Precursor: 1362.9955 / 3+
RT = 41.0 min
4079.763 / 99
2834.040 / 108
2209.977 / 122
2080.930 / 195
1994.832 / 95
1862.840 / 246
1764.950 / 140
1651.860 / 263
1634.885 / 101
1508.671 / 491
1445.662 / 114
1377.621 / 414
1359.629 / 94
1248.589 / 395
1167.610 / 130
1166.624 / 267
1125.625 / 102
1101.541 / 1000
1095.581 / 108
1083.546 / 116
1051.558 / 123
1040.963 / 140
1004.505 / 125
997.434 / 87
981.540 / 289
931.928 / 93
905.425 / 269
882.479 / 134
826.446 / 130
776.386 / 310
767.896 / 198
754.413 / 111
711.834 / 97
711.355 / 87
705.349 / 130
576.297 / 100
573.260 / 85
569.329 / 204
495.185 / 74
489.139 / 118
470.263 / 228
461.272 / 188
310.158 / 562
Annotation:
461.272: y5+
470.263: b4+
569.329: b5+
576.297: y6+
705.349: y7+
754.413: b7+
776.386: y8+
882.479: b8+
905.425: y9+
931.928: y15++
981.540: b9+
997.434: y16++
1004.505: y10+
1040.963: y17++
1083.546: y11-H2O+
1095.581: b10+
1101.541: y11+
1166.624: b11+
1248.589: y12+
1359.629: y13-H2O+
1377.621: y13+
1508.671: y14+
1651.860: b16+
1764.950: b17+
1862.840: y15+
2080.930: y17+
2209.977: y18+
Call: IEVQVGQQVNAGDTLVILESMK[+226.0776]MEM[+15.9949]PVEAEDGGTVK (0.90)
Monoisotopic mass: 4085.9669 Da
Error: -0.6 ppm
Backbone bonds with an ion: 23 of 35
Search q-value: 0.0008
Taxon: Myxococcus xanthus
Measured neutral mass: 4085.965 Da
Order not shown by the fragments: I1-Q4, G6-Q7, G12-V16, G32-K36

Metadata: Species: Myxococcus xanthus. Digestion was done with trypsin. Instrument: Orbitrap Exploris 480; fragmentation: HCD.